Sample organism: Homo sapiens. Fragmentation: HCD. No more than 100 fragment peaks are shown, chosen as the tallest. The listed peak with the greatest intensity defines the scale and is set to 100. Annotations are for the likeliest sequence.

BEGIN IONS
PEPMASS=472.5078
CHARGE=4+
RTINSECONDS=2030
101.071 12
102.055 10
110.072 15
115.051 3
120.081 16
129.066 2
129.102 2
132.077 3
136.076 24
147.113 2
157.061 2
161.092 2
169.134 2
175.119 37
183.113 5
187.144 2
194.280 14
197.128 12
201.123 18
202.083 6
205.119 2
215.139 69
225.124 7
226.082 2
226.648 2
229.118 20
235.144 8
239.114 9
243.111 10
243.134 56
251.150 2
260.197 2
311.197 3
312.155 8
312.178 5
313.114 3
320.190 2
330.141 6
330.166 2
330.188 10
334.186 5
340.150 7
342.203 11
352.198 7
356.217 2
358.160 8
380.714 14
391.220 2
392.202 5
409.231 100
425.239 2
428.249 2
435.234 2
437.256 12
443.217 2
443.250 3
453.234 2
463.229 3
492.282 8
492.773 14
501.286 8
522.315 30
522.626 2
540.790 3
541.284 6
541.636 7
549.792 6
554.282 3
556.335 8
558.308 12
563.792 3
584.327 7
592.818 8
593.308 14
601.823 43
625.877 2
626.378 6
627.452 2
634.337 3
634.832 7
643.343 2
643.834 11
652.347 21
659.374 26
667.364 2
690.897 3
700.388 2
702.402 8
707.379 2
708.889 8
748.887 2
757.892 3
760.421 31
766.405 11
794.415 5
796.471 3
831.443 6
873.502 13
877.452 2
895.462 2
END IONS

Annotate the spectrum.
409.23 y3, 215.14 a2, 243.13 b2, 601.82 y10(2+), 175.12 y1, 760.42 y6, 522.32 y4, 659.37 y5, 652.35 y11(2+), 229.12 int. LD, 201.12 int. LD-28, 110.07 H immonium, 492.77 y8-17(2+), 380.71 y6(2+), 593.31 y10-17(2+), 873.50 y7, 558.31 y9(2+), 101.07 Q immonium, 437.26 y7(2+), 643.83 y11-17(2+), 766.41 y13(2+), 342.20 int. LDL, 330.19 y5(2+), 243.11 int. NQ, 102.06 E immonium, 239.11 int. TH, 358.16 int. ELD, 501.29 y8(2+), 592.82 y10-18(2+), 312.16 int. DLT-18, 556.34 a5, 492.28 y8-18(2+), 708.89 y12(2+), 352.20 int. LTH, 340.15 int. ELD-18, 584.33 b5, 225.12 b2-18, 549.79 y9-17(2+), 202.08 int. SN, 330.14 int. SNQ, 312.18 y2, 334.19 int. LTH-18, 392.20 y3-17, 757.89 y13-17(2+), 443.25 int. LDLT, 453.23 b4-18, 391.22 y3-18, 205.12 y3(2+), 643.34 y11-18(2+), 251.15 int. HL, 428.25 y7-18(2+), 435.23 y11(3+), 330.17 int. DLT, 667.36 b6-18, 356.22 b3

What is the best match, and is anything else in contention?
LELDLTSNQLTHLPHR
Certainty: 99%

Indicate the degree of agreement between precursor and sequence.
Expected m/z 472.5075; deviation +0.6 ppm.